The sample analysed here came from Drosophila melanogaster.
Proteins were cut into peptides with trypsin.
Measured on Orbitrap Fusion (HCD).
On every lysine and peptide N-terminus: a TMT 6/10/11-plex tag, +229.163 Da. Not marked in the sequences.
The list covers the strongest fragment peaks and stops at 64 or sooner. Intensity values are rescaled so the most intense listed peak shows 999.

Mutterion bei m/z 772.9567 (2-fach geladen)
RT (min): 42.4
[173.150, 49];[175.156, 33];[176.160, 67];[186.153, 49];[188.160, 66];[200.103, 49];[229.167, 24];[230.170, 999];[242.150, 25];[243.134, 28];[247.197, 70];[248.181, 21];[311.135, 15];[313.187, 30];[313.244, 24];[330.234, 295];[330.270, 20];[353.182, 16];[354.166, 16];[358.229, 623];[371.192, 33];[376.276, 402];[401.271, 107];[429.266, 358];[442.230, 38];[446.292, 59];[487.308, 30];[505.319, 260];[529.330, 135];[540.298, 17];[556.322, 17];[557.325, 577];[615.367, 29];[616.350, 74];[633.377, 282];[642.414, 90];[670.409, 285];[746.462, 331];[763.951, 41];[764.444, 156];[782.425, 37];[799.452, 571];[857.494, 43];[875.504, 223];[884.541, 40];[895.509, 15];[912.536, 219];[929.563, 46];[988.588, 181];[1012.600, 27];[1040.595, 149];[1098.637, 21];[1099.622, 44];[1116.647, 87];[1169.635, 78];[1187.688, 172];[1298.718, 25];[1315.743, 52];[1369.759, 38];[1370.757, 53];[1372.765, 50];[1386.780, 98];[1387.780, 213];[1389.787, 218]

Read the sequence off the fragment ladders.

Since the precursor at m/z 772.9567 has charge 2+, its neutral mass is 1543.899 Da.

y ions: C-terminus first, starting mass water plus a proton (19.018):
y1 376.276: +357.258 = K(+229.16)
y2 505.319: +129.043 = E
y3 633.377: +128.058 = Q
y4 746.462: +113.085 = L/I
y5 875.504: +129.042 = E
y6 988.588: +113.084 = L/I
y7 1116.647: +128.059 = Q
y8 1187.688: +71.041 = A
Going from the last y ion to the whole peptide (MH+): 357.22 = Q with the terminal +229.16

Series: b; read from: N-terminus; start: a proton (1.007):
b1 358.229: +357.222 = Q with the terminal +229.16
b2 429.266: +71.037 = A
b3 557.325: +128.059 = Q
b4 670.409: +113.084 = L/I
b5 799.452: +129.043 = E
b6 912.536: +113.084 = L/I
b7 1040.595: +128.059 = Q
b8 1169.635: +129.040 = E
Last b ion to MH+ minus water: 357.26 = K(+229.16)

The spectrum is assigned to QAQLELQEK, calculated mass 1543.898 Da. Caveat: nothing in these steps tells L from I.

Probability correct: 0.99
What each peak is: 200.103 = AQ internal, 230.170 = intact tag, 242.150 = QL internal, 243.134 = LE internal, 313.187 = AQL internal, 330.234 = a1, 353.182 = QLE-H2O internal, 358.229 = b1, 371.192 = QLE internal, 376.276 = y1, 401.271 = a2, 429.266 = b2, 442.230 = AQLE internal, 487.308 = y2-H2O, 505.319 = y2, 529.330 = a3, 540.298 = b3-NH3, 557.325 = b3, 615.367 = y3-H2O, 616.350 = y3-NH3, 633.377 = y3, 642.414 = a4, 670.409 = b4, 746.462 = y4, 763.951 = precursor-H2O(2+), 764.444 = precursor-NH3(2+), 782.425 = b5-NH3, 799.452 = b5, 857.494 = y5-H2O, 875.504 = y5, 884.541 = a6, 895.509 = b6-NH3, 912.536 = b6, 988.588 = y6, 1012.600 = a7, 1040.595 = b7, 1098.637 = y7-H2O, 1099.622 = y7-NH3, 1116.647 = y7, 1169.635 = b8, 1187.688 = y8